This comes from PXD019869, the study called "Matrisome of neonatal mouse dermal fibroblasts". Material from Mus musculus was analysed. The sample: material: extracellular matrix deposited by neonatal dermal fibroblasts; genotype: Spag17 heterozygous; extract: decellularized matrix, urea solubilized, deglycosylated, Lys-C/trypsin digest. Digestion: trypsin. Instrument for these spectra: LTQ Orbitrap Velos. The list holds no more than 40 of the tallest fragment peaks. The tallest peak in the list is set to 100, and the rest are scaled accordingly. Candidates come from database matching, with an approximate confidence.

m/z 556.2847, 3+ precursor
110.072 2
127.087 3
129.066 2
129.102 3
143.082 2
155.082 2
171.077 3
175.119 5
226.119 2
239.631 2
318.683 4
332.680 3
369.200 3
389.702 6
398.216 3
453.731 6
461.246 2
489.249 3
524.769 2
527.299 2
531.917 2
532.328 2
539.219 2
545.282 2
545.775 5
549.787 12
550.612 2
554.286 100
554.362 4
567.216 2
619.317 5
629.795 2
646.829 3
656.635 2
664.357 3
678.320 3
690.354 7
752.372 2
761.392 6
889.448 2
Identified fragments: 110.072 is imm. H, 175.119 is y(1), 332.680 is b(6)++, 389.702 is b(7)++, 453.731 is b(8)++, 461.246 is y(4), 489.249 is b(9)++, 524.769 is b(10)++, 527.299 is b(5), 550.612 is precursor-NH3+++, 619.317 is y(6), 646.829 is y(13)-H2O++, 664.357 is b(6), 690.354 is y(7), 761.392 is y(8), 889.448 is y(9)
Possible identities:
- ARELGHNQAASASAQR (confidence 99%)
Modifications: none
Theoretical neutral mass: 1665.8295 Da
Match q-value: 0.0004
Order not fixed by the main ion series: A1-G5, S11-A12, S13-Q15